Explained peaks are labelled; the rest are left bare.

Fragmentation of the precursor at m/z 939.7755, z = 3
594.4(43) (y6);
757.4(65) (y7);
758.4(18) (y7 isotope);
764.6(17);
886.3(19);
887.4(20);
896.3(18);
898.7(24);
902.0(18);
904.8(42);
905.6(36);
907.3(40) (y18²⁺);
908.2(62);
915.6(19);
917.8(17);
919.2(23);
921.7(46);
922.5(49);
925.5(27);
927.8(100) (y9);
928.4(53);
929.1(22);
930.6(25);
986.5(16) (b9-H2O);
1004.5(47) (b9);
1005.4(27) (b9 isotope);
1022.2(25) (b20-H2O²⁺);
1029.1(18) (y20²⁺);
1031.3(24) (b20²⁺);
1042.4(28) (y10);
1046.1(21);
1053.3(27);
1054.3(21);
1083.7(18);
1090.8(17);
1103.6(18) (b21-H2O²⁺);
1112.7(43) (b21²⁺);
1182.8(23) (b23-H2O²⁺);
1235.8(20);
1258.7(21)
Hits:
#1 LQSFDGINEPSSLATSQDGLYSASSSR, 60%
#2 another sequence or form, 40%

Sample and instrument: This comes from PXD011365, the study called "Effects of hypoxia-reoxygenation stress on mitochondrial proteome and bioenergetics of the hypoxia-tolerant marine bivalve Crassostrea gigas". Biological source: Magallana gigas. Conditions of this sample: material: gill mitochondria; extract: phosphoprotein-enriched mitochondrial proteins. Digestion enzyme: trypsin. Fragment masses are of low resolution, good to about 0.5 m/z.